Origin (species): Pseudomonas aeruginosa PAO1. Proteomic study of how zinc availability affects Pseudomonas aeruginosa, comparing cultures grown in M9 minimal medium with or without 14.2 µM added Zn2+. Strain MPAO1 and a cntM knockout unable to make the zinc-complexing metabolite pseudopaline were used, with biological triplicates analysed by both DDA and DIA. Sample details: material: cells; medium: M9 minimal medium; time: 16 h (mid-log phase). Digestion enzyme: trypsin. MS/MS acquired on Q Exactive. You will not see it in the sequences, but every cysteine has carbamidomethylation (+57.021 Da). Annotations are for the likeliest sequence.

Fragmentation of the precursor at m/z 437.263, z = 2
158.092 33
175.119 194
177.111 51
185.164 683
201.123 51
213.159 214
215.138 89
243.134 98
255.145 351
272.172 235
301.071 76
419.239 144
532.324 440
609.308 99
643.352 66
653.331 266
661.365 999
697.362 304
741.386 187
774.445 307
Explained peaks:
y1-NH3+: 158.092
y1+: 175.119
a2+: 185.164
b2+: 213.159
int(LE-CO): 215.138
int(LE): 243.134
y2-NH3+: 255.145
y2+: 272.172
y3+: 419.239
y4+: 532.324
y5-H2O+: 643.352
y5+: 661.365
y6+: 774.445
Ranking: {"VLELFPR": "high, 99%"}
Modified residues: none; Calculated mass: 872.5120 Da; Bond coverage: 6 of 6; Protein: High-affinity branched-chain amino acid transport ATP-binding protein BraG (braG, P21630); Residues: 116-122; Protein's organism: Pseudomonas aeruginosa